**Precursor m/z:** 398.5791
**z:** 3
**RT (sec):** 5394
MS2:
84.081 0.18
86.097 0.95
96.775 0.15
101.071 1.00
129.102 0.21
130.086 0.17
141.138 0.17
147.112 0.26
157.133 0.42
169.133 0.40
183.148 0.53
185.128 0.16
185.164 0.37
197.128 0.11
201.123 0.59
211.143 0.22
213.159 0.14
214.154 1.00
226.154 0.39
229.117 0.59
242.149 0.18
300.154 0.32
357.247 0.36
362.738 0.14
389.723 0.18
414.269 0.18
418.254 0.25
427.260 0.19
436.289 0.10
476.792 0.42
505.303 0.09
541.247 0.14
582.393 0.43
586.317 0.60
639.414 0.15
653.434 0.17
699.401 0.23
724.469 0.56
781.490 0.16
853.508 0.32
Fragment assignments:
84.081 immonium K-NH3
86.097 immonium L/I
101.071 a1
129.102 y1-H2O
130.086 y1-NH3
147.112 y1
183.148 internal PI-CO
185.164 internal LV-CO
201.123 internal VE-CO
211.143 internal PI
213.159 internal LV
214.154 a2
226.154 internal PK
229.117 internal VE
242.149 b2
300.154 internal VEA
357.247 y3
362.738 y7^2
418.254 y8-H2O^2
427.260 y8^2
436.289 internal PKPI
476.792 y9^2
582.393 y5
653.434 y6
724.469 y7
853.508 y8
Match: (cam)-ALVEAAPKPIK
Confidence: favoured
Observed mass: 1192.715 Da

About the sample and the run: Sample conditions: organism: Synechococcus; treatment: cyanophage infection. Proteolysis was carried out with trypsin. The measurements used Q Exactive as the mass spectrometer and HCD for fragmentation.